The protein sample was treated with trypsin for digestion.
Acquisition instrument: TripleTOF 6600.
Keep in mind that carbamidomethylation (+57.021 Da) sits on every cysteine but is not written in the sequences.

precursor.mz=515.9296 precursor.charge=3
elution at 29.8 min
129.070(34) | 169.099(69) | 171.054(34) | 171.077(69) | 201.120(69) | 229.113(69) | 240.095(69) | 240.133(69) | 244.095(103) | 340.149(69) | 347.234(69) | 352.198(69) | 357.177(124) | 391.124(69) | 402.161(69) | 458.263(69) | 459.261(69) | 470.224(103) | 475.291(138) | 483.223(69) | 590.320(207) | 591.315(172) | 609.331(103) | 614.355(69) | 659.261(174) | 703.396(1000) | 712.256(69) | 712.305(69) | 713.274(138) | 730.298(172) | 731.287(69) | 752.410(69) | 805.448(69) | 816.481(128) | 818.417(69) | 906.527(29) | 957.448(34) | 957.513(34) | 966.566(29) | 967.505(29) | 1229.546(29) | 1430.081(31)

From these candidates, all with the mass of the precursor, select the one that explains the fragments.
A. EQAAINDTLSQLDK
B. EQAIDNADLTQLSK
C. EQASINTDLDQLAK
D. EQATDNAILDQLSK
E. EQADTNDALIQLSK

Answer: D

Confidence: 99%
Fragment matches:
ion	m/z
b(2)-H2O+	240.10
internal-DQ	244.10
y(3)+	347.23
y(6)++	352.20
internal-LDQ	357.18
internal-ATDN	402.16
y(4)-NH3+	458.26
y(4)+	475.29
y(5)+	590.32
y(11)++	609.33
b(6)+	659.26
y(6)+	703.40
b(7)-NH3+	713.27
b(7)+	730.30
y(7)+	816.48